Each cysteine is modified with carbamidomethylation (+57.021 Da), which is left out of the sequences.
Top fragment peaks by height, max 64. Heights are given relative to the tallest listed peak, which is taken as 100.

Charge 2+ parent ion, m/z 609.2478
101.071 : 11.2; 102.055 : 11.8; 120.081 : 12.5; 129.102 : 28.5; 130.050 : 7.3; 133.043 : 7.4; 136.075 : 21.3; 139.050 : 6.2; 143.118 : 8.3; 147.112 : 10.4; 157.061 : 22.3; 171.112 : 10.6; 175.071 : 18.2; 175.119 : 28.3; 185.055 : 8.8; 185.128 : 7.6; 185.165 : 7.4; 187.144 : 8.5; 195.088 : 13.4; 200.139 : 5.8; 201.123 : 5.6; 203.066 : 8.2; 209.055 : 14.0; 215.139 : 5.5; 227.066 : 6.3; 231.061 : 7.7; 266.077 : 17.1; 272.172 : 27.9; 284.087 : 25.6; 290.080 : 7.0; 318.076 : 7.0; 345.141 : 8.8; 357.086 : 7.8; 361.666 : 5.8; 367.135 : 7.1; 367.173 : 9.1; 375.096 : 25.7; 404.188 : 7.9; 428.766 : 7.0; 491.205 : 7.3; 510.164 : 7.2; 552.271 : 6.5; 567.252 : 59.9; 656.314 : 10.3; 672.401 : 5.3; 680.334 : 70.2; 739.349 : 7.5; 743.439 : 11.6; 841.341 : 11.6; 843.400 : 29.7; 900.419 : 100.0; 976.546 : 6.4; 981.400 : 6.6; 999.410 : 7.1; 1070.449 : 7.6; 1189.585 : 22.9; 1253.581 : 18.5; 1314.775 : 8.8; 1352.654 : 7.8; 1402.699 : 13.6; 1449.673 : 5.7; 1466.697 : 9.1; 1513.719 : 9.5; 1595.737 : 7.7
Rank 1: (ac)-DCGYIYNDR - 85%
Mods: acetylation on the N-terminus
Chemical formula: C51H72N14O19S
Monoisotopic mass: 1216.4819 Da
Cleavages seen: 6 of 8
Residues whose order the peaks leave open: D1-C2, N7-D8
Marked peaks: a1 130.05, imm. C(cam) 133.04, imm. Y 136.08, y1 175.12, a2 290.08, b2 318.08, b3-H2O 357.09, b3 375.10, y3 404.19, y4 567.25, y5 680.33, y6 843.40, y7 900.42

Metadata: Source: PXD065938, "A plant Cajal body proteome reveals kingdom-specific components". The biological material was derived from Nicotiana benthamiana. The sample: material: leaf nuclear fractions and isolated Cajal bodies; extract: fluorescence-activated sorted nuclei and particles, crosslink reversed; method: label-free, Orbitrap Exploris 480, top20 HCD; pooled peak list. The protein sample was treated with trypsin for digestion. Peaks come from MaxQuant's processed lists, in which most multiply charged fragments are given as 1+.